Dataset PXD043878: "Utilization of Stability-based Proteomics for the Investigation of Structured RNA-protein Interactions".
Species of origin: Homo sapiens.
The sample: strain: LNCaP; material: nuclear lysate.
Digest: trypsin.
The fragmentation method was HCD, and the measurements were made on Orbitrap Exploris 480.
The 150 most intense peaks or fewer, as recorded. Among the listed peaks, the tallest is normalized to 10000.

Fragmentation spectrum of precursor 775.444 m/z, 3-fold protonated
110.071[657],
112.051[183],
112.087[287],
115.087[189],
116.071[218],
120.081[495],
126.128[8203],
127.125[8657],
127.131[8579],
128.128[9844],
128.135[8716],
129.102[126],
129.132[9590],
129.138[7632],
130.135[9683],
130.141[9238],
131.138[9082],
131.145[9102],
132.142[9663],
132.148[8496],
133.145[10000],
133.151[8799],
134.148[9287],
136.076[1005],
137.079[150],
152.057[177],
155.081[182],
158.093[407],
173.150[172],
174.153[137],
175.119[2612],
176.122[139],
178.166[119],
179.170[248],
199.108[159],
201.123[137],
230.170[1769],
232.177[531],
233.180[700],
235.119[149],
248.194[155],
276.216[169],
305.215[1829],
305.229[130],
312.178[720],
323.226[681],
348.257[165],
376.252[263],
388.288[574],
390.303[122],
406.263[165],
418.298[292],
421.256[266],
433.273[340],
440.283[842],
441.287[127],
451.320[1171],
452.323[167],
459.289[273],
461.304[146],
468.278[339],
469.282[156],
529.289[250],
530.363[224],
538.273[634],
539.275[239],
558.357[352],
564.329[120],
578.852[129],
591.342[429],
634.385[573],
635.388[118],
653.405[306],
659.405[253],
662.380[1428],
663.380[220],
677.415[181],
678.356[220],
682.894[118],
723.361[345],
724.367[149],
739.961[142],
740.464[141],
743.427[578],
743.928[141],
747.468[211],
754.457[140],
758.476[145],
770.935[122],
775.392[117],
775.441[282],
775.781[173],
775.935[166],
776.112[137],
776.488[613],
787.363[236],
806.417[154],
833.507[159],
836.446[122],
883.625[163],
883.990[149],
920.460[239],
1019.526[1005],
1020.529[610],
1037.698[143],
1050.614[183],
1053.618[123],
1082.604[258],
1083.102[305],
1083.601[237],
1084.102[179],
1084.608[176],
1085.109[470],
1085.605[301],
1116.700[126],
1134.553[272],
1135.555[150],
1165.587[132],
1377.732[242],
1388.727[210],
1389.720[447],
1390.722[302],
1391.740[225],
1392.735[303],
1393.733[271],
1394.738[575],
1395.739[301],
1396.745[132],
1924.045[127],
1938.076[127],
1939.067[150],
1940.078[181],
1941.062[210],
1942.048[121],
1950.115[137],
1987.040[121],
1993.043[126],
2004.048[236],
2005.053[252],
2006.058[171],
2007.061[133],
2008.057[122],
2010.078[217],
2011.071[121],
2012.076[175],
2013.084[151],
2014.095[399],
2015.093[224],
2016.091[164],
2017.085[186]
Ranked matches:
1. (tmtpro)-PGVTVK(tmtpro)DVNQQEFVR (prob. 99%)
Monoisotopic mass: 2323.3145 Da | Matched intensity: 83% | Bonds covered: 11 of 14 | From protein: Small ribosomal subunit protein eS19 (RPS19, P39019) | Residues: 2-16 | Taxon: Homo sapiens | Precursor neutral mass: 2323.310 Da | Residues the ladder does not order: P1-G2, Q11-E12, F13-V14
Fragment ions:
133.145	reporter
128.128	reporter
130.135	reporter
132.142	reporter
129.132	reporter
134.148	reporter
130.141	reporter
131.145	reporter
131.138	reporter
133.151	reporter
128.135	reporter
127.125	reporter
127.131	reporter
132.148	reporter
126.128	reporter
129.138	reporter
175.119	y1
305.215	cleaved tag
1019.526	y8
1020.529	y8 M+1
120.081	immonium F
158.093	y1-NH3
558.357	b3
653.405	b7++
112.087	immonium R-NH3
775.441	prec+++
459.289	b2
1134.553	y9
421.256	y3
659.405	b4
920.460	y7
530.363	a3
678.356	y5
775.781	prec+++ M+1
806.417	y6
1135.555	y9 M+1
883.990	y12++
758.476	b5
176.122	y1 M+1
776.112	prec+++ M+2